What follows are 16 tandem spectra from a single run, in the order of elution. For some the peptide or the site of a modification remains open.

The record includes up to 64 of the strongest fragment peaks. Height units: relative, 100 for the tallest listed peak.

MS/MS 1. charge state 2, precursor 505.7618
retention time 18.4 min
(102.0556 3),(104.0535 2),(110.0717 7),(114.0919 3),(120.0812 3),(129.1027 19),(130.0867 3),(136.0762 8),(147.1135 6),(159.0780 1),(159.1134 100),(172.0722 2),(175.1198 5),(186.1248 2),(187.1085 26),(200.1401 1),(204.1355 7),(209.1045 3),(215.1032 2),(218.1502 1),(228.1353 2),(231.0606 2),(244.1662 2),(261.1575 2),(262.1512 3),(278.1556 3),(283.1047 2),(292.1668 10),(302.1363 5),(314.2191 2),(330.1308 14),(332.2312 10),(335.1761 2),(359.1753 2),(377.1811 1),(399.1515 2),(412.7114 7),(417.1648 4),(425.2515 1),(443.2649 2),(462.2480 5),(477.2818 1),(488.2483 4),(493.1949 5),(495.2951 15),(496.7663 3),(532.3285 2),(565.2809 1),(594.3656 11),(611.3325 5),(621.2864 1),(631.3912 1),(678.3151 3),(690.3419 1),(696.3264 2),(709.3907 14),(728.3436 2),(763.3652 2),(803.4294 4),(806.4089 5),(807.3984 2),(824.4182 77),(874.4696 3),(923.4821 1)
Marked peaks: 129.1027 is y1-H2O, 130.0867 is y1-NH3, 136.0762 is immonium Y, 147.1135 is y1, 159.1134 is a2, 186.1248 is y2-H2O, 187.1085 is b2, 204.1355 is y2, 215.1032 is internal VD, 231.0606 is internal DD, 292.1668 is internal YK, 302.1363 is b3, 314.2191 is y3-H2O, 330.1308 is internal VDD, 332.2312 is y3, 399.1515 is b4-H2O, 412.7114 is y7++, 417.1648 is b4, 462.2480 is y8++, 477.2818 is y4-H2O, 493.1949 is internal DDVY, 495.2951 is y4, 594.3656 is y5, 709.3907 is y6, 806.4089 is y7-H2O, 807.3984 is b7, 824.4182 is y7, 923.4821 is y8
Proposed sequence: SVDDVYKGK
Reliability: 0.99
Chemical formula: C44H71N11O16 | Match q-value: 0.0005

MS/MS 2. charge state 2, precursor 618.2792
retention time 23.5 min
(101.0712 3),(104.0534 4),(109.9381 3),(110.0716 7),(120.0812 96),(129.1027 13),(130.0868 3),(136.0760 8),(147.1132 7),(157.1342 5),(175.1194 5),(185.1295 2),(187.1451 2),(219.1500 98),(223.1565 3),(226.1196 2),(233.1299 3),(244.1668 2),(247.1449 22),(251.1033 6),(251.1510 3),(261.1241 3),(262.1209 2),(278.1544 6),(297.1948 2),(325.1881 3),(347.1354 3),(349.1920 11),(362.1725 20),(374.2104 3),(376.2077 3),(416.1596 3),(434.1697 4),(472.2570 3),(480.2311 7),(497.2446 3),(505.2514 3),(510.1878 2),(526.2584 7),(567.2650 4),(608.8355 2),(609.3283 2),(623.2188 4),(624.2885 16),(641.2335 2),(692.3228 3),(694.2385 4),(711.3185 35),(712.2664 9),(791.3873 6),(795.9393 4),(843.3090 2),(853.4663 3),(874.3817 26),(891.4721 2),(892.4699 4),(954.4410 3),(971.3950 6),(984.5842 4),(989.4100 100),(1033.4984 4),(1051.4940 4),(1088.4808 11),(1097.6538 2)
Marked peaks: 104.0534 is immonium M, 120.0812 is immonium F, 129.1027 is y1-H2O, 130.0868 is y1-NH3, 136.0760 is immonium Y, 147.1132 is y1, 219.1500 is a2, 247.1449 is b2, 251.1033 is internal YS, 261.1241 is y2-NH3, 278.1544 is y2, 349.1920 is y3, 362.1725 is b3, 480.2311 is y4, 567.2650 is y5, 624.2885 is y6, 711.3185 is y7, 874.3817 is y8, 971.3950 is y9-H2O, 989.4100 is y9, 1088.4808 is y10
Proposed sequence: FVDYSGSMAMK
Reliability: 0.99
Chemical formula: C54H82N12O17S2 | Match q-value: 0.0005

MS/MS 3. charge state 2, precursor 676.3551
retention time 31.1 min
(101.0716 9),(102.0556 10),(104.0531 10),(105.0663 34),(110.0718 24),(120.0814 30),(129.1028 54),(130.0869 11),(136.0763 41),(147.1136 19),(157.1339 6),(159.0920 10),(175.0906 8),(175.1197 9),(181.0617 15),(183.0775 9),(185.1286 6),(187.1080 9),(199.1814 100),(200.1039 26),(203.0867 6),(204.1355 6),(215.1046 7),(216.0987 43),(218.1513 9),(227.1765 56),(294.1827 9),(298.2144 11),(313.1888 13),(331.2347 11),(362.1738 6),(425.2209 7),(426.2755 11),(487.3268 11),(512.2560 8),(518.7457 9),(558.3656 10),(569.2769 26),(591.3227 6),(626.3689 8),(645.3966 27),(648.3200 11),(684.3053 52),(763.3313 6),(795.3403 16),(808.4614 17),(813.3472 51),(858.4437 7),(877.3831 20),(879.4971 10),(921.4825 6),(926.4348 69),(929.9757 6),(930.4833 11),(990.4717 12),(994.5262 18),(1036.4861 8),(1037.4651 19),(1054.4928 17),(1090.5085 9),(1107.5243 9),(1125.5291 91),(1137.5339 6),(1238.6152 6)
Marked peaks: 101.0716 is immonium Q, 102.0556 is immonium E, 104.0531 is immonium M, 120.0814 is immonium F, 129.1028 is y1-H2O, 130.0869 is y1-NH3, 147.1136 is y1, 157.1339 is internal IA-CO, 185.1286 is internal IA, 199.1814 is a2, 200.1039 is internal AQ, 227.1765 is b2, 294.1827 is y2, 298.2144 is b3, 313.1888 is internal IAQ, 425.2209 is y3, 426.2755 is b4, 512.2560 is y4, 518.7457 is y9-H2O++, 569.2769 is y5, 684.3053 is y6, 795.3403 is y7-H2O, 813.3472 is y7, 926.4348 is y8, 1036.4861 is y9-H2O, 1037.4651 is y9-NH3, 1054.4928 is y9, 1107.5243 is y10-H2O, 1125.5291 is y10, 1238.6152 is y11
Proposed sequence: LIAQLEN[Deamidated]GSMFK
Reliability: 0.99
Chemical formula: C60H98N14O19S | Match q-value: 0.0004

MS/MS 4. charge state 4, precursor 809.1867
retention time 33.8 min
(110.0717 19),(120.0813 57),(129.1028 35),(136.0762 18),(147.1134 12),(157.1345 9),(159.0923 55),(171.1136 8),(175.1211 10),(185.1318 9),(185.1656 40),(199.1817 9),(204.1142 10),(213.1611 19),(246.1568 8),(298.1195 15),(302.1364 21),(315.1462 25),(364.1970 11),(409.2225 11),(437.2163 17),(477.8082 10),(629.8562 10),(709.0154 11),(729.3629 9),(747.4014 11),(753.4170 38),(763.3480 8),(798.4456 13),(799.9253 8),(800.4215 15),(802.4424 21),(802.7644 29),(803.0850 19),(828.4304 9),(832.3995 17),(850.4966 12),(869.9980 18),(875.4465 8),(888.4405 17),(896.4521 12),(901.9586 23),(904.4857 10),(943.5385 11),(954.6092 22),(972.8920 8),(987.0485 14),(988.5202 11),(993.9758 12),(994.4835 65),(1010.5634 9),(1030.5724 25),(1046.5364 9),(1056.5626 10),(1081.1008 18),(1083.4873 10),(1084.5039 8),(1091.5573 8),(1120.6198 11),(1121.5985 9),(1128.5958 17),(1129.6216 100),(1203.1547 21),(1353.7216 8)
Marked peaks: 110.0717 is immonium H, 120.0813 is immonium F, 129.1028 is y1-H2O, 136.0762 is immonium Y, 147.1134 is y1, 159.0923 is immonium W, 185.1656 is a2, 213.1611 is b2, 302.1364 is internal SDV, 315.1462 is internal WQ, 437.2163 is internal AHDL, 477.8082 is y8++, 729.3629 is b6, 753.4170 is y20+++, 802.4424 is y21+++, 828.4304 is b7, 869.9980 is y15++, 943.5385 is y16++, 954.6092 is y8, 987.0485 is y17++, 1030.5724 is y18++, 1081.1008 is y19++, 1120.6198 is y20-H2O++, 1129.6216 is y20++, 1203.1547 is y21++, 1353.7216 is y24++
Proposed sequence: VIWQSDVFPTSSFGYAHDLKPELVQKIK at M+1
Reliability: 0.90
Chemical formula: C152H230N36O42 | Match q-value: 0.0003

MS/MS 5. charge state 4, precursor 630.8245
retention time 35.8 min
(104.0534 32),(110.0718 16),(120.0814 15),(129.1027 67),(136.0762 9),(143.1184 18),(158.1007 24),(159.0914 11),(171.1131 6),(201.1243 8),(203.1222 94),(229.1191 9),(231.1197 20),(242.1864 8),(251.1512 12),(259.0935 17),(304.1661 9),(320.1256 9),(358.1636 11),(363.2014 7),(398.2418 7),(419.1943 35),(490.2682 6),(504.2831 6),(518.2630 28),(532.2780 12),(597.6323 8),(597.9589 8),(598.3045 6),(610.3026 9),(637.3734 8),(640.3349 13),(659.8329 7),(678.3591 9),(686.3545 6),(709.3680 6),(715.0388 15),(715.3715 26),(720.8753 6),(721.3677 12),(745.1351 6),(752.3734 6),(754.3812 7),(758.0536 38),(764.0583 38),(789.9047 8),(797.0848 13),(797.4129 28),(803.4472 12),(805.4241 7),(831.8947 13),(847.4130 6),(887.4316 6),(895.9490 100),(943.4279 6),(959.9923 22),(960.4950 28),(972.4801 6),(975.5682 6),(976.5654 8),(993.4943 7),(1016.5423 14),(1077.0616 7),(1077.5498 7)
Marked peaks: nothing assigned
Proposed sequence: none found

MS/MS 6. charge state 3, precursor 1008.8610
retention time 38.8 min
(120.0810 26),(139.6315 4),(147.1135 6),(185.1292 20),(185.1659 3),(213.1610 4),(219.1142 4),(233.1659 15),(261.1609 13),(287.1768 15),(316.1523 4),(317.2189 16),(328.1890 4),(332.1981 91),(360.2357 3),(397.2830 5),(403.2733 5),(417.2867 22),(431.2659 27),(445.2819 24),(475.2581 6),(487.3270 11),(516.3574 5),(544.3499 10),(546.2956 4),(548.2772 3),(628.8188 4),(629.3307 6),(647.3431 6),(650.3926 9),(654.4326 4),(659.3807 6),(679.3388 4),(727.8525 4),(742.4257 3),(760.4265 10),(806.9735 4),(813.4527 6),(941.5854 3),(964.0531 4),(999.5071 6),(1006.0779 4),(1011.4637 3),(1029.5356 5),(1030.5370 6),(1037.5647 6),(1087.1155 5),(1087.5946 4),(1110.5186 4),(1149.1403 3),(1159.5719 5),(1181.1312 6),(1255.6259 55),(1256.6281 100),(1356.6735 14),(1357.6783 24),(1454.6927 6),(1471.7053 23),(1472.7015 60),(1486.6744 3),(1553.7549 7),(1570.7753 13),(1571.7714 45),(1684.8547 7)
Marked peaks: 120.0810 is immonium F, 654.4326 is y6, 806.9735 is y15++, 941.5854 is y9, 964.0531 is y19++, 1037.5647 is y20++, 1087.1155 is y21++, 1149.1403 is y23-CH4SO++, 1181.1312 is y23++
Proposed sequence: GLTDFEGMVM[Oxidation]GSVAHGVLHQSTVPVLVAR at M+1
Reliability: 0.70

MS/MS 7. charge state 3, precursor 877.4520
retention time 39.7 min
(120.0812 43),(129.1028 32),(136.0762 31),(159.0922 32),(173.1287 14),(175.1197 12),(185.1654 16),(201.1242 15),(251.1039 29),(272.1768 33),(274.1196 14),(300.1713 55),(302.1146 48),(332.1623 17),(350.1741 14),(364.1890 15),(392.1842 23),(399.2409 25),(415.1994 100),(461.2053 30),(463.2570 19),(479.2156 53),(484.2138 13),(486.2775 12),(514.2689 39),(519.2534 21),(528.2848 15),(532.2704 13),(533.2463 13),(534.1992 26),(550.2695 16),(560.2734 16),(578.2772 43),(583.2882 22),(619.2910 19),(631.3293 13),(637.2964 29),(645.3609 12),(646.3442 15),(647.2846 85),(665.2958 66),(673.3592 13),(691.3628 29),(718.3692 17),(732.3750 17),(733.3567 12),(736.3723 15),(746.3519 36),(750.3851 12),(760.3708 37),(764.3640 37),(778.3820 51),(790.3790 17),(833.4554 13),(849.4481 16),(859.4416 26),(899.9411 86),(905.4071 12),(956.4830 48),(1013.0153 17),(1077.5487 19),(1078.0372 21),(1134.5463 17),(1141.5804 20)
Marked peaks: 120.0812 is immonium F, 136.0762 is immonium Y, 173.1287 is a2, 201.1242 is b2, 519.2534 is y5, 718.3692 is b7, 733.3567 is y7, 790.3790 is y8, 899.9411 is y16++, 905.4071 is y9, 956.4830 is y17++, 1013.0153 is y18++, 1077.5487 is y19++, 1134.5463 is y11, 1141.5804 is y21++
Proposed sequence: LSFGAEILPYYQLTKDGVDGESRA at M+1
Reliability: 0.90
Chemical formula: C118H181N29O39 | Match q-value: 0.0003

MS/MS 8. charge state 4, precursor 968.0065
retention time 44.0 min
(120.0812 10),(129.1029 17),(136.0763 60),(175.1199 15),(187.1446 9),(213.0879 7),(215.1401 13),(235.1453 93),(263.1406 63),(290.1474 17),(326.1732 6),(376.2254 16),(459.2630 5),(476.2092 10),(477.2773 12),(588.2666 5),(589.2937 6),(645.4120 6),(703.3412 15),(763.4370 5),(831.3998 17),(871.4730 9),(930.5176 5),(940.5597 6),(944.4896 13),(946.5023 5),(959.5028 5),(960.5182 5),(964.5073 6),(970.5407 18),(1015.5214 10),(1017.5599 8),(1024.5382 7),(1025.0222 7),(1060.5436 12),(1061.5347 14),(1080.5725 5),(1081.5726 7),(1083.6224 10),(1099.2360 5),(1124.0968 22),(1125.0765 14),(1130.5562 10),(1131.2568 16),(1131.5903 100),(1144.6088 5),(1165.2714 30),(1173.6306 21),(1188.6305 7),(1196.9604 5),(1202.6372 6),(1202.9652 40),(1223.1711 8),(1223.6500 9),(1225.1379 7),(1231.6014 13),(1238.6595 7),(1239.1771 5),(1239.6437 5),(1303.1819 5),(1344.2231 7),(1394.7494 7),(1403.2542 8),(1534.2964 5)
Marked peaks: 120.0812 is immonium F, 136.0763 is immonium Y, 175.1199 is y1, 187.1446 is internal LT-CO, 213.0879 is internal PD, 215.1401 is internal LT, 235.1453 is a2, 263.1406 is b2, 290.1474 is y2, 326.1732 is internal PDI, 376.2254 is b3, 459.2630 is b4-H2O, 476.2092 is y4, 477.2773 is b4, 588.2666 is internal PDIFD, 589.2937 is y5, 703.3412 is y6, 831.3998 is y7, 944.4896 is y8, 1015.5214 is y9, 1060.5436 is y29+++, 1130.5562 is y10, 1131.2568 is y31+++, 1131.5903 is b31+++, 1202.6372 is y33+++, 1202.9652 is y33+++ 13C, 1231.6014 is y11
Proposed sequence: YVLTPDIFDSLEKVKPGHGGEIQLTDALQNLADDR at M+1
Reliability: 0.55
Not ruled out: YVLTPDIFDSLEKVKPGHGGEIQ[Deamidated]LTDALQNLADDR - 0.35
Deamidation and a 13C precursor both add about 1 Da.

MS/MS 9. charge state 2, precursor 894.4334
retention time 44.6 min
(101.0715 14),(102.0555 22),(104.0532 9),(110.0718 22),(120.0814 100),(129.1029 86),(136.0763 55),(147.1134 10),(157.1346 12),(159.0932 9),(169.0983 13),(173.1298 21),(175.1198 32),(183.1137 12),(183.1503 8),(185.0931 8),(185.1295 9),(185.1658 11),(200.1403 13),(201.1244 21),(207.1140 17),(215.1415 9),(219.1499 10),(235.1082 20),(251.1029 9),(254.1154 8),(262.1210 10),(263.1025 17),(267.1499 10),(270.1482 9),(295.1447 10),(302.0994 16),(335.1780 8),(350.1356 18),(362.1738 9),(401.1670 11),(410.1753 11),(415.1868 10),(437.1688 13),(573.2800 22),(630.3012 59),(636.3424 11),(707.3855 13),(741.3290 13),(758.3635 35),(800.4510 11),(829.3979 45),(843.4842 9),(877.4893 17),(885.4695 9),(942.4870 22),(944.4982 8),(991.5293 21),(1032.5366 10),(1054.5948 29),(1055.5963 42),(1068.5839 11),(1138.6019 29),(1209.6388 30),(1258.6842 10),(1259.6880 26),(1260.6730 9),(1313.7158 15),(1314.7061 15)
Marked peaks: 104.0532 is immonium M, 120.0814 is immonium F, 129.1029 is y1-H2O, 147.1134 is y1, 335.1780 is y3, 636.3424 is y6, 707.3855 is y7, 877.4893 is y9, 991.5293 is y10, 1138.6019 is y11, 1209.6388 is y12
Proposed sequence: ADFNMAFNGLASTLGMK
Reliability: 0.95
Chemical formula: C78H122N20O24S2 | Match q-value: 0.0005

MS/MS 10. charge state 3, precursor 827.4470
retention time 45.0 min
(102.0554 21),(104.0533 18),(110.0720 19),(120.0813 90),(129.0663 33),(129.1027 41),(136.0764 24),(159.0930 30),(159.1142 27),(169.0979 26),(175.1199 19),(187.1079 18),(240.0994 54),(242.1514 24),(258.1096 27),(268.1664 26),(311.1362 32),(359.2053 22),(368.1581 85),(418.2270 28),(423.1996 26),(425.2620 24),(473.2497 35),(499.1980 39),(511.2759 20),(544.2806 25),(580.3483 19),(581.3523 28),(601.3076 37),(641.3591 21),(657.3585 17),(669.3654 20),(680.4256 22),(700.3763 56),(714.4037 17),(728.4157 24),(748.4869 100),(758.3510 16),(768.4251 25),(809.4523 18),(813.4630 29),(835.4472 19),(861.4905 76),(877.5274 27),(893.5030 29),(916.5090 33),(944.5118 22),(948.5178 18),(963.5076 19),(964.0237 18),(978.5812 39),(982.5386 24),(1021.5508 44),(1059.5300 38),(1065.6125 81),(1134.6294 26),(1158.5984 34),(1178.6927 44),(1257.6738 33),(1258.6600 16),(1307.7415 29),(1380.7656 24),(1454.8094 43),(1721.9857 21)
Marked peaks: 102.0554 is a1, 104.0533 is immonium M, 110.0720 is immonium H, 120.0813 is immonium F, 129.0663 is internal AG, 169.0979 is internal PA, 175.1199 is y1, 240.0994 is b2-H2O, 242.1514 is internal LQ, 258.1096 is b2, 268.1664 is internal PAV, 311.1362 is b3-H2O, 368.1581 is b4-H2O, 425.2620 is y3, 499.1980 is b5-H2O, 544.2806 is internal PAVFE, 748.4869 is y6, 758.3510 is b7, 768.4251 is y13-H2O++, 861.4905 is y15++, 877.5274 is y7, 916.5090 is y16-H2O++, 978.5812 is y8, 1065.6125 is y9, 1178.6927 is y10, 1307.7415 is y11, 1454.8094 is y12, 1721.9857 is y15
Proposed sequence: EQAGMLQPAVFELSTEPLLHLR at M+1
Reliability: 0.98
Chemical formula: C111H179N29O33S | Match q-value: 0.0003

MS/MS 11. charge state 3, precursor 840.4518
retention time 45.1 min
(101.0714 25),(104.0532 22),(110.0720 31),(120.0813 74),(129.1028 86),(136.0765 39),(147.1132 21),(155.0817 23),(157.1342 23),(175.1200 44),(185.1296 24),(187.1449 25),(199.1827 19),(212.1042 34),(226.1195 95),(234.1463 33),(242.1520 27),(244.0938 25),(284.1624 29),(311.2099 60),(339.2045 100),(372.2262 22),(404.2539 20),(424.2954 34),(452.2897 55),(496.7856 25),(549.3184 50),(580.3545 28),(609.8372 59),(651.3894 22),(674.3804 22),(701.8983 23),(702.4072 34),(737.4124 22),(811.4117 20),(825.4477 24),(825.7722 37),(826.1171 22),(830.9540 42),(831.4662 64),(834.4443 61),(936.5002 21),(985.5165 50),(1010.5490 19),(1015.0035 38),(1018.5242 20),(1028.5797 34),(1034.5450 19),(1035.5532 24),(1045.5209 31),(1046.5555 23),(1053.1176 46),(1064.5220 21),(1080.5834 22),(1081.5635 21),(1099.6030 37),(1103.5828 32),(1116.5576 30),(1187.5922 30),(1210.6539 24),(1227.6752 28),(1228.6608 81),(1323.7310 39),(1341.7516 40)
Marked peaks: 120.0813 is immonium F, 175.1200 is y1, 496.7856 is b9++, 549.3184 is y4, 609.8372 is b11++, 701.8983 is b13++, 737.4124 is b14++, 811.4117 is y6, 834.4443 is precursor-NH3+++, 985.5165 is b18++, 1045.5209 is y8, 1116.5576 is y9, 1187.5922 is y10
Proposed sequence: RLRPSSPPTPEIAASFFDNLFR at M+1
Reliability: 0.90
Chemical formula: C115H176N32O32 | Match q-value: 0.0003

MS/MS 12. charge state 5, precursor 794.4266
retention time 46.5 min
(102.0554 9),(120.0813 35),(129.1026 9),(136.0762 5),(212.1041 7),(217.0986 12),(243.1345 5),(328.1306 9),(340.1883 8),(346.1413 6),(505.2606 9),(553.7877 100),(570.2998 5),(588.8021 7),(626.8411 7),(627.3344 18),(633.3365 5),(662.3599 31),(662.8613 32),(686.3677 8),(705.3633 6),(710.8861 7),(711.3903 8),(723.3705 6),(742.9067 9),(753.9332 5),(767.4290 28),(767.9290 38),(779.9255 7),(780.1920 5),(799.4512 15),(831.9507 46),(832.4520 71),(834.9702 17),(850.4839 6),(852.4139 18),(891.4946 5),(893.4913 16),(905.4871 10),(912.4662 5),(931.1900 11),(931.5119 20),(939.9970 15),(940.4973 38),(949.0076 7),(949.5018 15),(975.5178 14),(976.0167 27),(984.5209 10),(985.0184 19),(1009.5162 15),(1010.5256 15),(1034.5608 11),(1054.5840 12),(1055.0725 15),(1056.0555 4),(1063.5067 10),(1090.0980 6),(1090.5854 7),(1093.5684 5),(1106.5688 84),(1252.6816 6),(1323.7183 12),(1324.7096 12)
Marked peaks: 102.0554 is a1, 120.0813 is immonium F, 129.1026 is y1-H2O, 340.1883 is internal IEP, 588.8021 is b10++, 686.3677 is y11++, 705.3633 is b6-H2O, 723.3705 is b6, 742.9067 is y12++, 799.4512 is y13++, 834.9702 is y14++, 850.4839 is y7-H2O, 852.4139 is b7, 931.5119 is y24+++, 1055.0725 is y18++, 1063.5067 is b9, 1090.5854 is y19++
Proposed sequence: EHLETIEPNLLELEKAPDN[Deamidated]LALLNEIFRPMHSLK
Reliability: 0.55
Not ruled out: EHLETIEPNLLELEKAPDNLALLNEIFRPMHSLK at M+1 - 0.25
Deamidation and a 13C precursor both add about 1 Da.

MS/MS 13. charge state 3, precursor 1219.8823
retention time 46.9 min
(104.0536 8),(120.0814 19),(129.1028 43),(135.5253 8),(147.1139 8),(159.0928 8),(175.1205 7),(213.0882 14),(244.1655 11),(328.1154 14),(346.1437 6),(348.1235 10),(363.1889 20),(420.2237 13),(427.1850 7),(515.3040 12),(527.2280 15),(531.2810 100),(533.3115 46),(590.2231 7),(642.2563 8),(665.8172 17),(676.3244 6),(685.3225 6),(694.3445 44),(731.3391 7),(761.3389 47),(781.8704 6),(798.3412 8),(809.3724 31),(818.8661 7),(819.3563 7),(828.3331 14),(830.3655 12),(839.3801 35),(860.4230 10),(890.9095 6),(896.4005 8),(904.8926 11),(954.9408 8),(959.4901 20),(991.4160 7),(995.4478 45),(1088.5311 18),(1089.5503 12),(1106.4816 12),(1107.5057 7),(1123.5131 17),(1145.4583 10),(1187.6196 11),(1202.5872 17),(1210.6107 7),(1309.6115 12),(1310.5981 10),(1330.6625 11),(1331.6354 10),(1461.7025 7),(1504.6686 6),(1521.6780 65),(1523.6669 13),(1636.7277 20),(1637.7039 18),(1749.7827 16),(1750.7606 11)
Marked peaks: 104.0536 is immonium M, 120.0814 is immonium F, 129.1028 is y1-H2O, 147.1139 is y1, 159.0928 is immonium W, 213.0882 is internal PD, 328.1154 is internal PDD, 346.1437 is internal DMV, 348.1235 is internal MTD, 363.1889 is y3, 420.2237 is b4, 427.1850 is internal PDDV, 515.3040 is b5-H2O, 527.2280 is internal PDWQ, 531.2810 is y5, 533.3115 is b5, 665.8172 is b12++, 694.3445 is y6, 731.3391 is b13++, 761.3389 is y12++, 781.8704 is b14++, 809.3724 is y7, 828.3331 is internal PDWQWD, 830.3655 is b15-H2O++, 839.3801 is b15++, 860.4230 is b8, 904.8926 is b16++, 959.4901 is b9, 995.4478 is y8, 1088.5311 is b10, 1106.4816 is y9-NH3, 1123.5131 is y9, 1202.5872 is b11, 1521.6780 is y12, 1749.7827 is y14
Proposed sequence: SGFKLPDDVENQMTDMVLDPDWQWDYPASEK at M+1
Reliability: 0.99
Chemical formula: C162H234N38O55S2 | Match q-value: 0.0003

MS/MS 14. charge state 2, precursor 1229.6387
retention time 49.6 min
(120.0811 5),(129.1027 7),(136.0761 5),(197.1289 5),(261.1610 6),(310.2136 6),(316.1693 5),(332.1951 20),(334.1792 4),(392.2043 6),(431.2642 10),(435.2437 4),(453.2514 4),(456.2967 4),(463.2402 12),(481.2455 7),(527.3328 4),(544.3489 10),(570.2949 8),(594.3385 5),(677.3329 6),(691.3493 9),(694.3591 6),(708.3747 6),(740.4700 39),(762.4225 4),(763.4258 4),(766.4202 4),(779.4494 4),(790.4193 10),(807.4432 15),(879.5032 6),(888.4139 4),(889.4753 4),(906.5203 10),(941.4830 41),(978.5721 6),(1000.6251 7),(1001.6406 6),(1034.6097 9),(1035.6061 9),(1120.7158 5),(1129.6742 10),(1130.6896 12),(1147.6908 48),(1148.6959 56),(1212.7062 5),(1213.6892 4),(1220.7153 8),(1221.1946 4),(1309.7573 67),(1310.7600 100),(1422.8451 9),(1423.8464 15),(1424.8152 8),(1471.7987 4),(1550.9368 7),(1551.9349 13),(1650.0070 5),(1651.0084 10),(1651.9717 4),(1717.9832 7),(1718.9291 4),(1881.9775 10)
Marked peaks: 120.0811 is immonium F, 261.1610 is b2, 392.2043 is b3, 435.2437 is a4, 456.2967 is y4, 463.2402 is b4, 527.3328 is y5, 879.5032 is y9-H2O, 941.4830 is y18++
Proposed sequence: FIMALPPSEGPFWSADAIAPLAR at M+1
Reliability: 0.65

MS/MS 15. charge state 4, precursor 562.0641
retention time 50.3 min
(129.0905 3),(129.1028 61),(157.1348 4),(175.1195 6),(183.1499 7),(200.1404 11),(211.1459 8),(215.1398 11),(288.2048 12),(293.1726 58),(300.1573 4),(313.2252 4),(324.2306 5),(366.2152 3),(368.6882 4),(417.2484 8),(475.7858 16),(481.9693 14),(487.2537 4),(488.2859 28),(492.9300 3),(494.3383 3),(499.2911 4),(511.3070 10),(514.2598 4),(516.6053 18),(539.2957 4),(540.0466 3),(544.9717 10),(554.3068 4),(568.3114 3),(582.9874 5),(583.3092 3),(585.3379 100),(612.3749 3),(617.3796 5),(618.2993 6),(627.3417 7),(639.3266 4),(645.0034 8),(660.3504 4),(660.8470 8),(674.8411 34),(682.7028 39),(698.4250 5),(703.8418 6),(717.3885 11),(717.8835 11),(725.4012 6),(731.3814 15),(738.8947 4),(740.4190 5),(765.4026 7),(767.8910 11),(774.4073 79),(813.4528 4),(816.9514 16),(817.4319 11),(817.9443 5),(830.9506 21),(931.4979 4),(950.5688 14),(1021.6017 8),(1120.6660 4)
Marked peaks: 175.1195 is y1, 183.1499 is internal IP-CO, 200.1404 is b2, 211.1459 is internal IP, 288.2048 is y2, 293.1726 is y5++, 300.1573 is internal LAD, 313.2252 is b3, 417.2484 is y3, 475.7858 is b9-H2O++, 488.2859 is y4, 499.2911 is b5, 511.3070 is b10-H2O++, 516.6053 is b14+++, 554.3068 is b15+++, 568.3114 is y5-NH3, 582.9874 is y15+++, 585.3379 is y5, 612.3749 is b6, 639.3266 is y11++, 645.0034 is y17+++, 660.3504 is b12++, 682.7028 is y18+++, 698.4250 is y6, 703.8418 is y12++, 725.4012 is y19+++, 765.4026 is b14-H2O++, 767.8910 is y13++, 774.4073 is b14++, 813.4528 is y7, 817.4319 is y14++, 830.9506 is b15++, 931.4979 is y16++, 950.5688 is b9-H2O, 1021.6017 is b10-H2O
Proposed sequence: AKLADLVKEALELDIPAELR plus a potassium ion in place of a proton (+37.956 Da), site not determined
Reliability: 0.90

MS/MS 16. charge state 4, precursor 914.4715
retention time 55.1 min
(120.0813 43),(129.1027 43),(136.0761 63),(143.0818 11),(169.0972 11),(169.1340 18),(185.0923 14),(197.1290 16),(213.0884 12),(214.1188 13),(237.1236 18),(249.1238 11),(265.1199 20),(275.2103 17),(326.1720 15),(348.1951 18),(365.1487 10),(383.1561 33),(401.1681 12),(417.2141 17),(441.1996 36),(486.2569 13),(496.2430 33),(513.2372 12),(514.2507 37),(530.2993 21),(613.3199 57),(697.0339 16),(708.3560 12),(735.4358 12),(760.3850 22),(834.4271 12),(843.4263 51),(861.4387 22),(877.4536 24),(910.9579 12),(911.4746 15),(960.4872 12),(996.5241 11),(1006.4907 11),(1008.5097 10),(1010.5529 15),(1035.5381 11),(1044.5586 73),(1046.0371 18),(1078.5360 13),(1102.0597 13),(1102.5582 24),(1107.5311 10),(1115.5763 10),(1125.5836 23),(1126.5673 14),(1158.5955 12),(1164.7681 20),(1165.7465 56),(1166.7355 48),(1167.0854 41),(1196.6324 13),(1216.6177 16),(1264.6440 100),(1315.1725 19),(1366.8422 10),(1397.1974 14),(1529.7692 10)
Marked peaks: 120.0813 is immonium F, 129.1027 is y1-H2O, 136.0761 is immonium Y, 169.0972 is internal PA, 169.1340 is internal PV-CO, 185.0923 is a2, 197.1290 is internal PV, 213.0884 is b2, 237.1236 is internal TY-CO, 249.1238 is internal FT, 265.1199 is internal TY, 275.2103 is y2, 326.1720 is internal PVE, 348.1951 is internal VFT, 383.1561 is b4-H2O, 401.1681 is b4, 441.1996 is internal PVED, 486.2569 is a5, 496.2430 is b5-H2O, 513.2372 is internal FTYT, 514.2507 is b5, 613.3199 is b6, 735.4358 is y6, 760.3850 is b7, 843.4263 is y22+++, 861.4387 is b8, 910.9579 is y15++, 960.4872 is y16++, 1006.4907 is b9-H2O, 1010.5529 is y8, 1035.5381 is y18-H2O++, 1044.5586 is y18++, 1102.0597 is y19++, 1102.5582 is y19++ 13C, 1107.5311 is b10-H2O, 1125.5836 is y9, 1196.6324 is y10, 1264.6440 is y22++, 1315.1725 is y23++, 1529.7692 is y13
Proposed sequence: DPSTLVFTYTPVEDPAVYKDAFADFQAFLEKK at M+2
Reliability: 0.99
Chemical formula: C172H250N36O52 | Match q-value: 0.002

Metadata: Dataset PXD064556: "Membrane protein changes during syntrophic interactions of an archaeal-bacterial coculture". The study's record names Nitratidesulfovibrio vulgaris str. Hildenborough and Methanococcus maripaludis S2. Sample conditions: material: whole cells; medium: CCMA medium, anaerobic, 37 °C; time: stationary phase. Protease: trypsin. The spectra come from Orbitrap Exploris 480, and fragmentation was by HCD.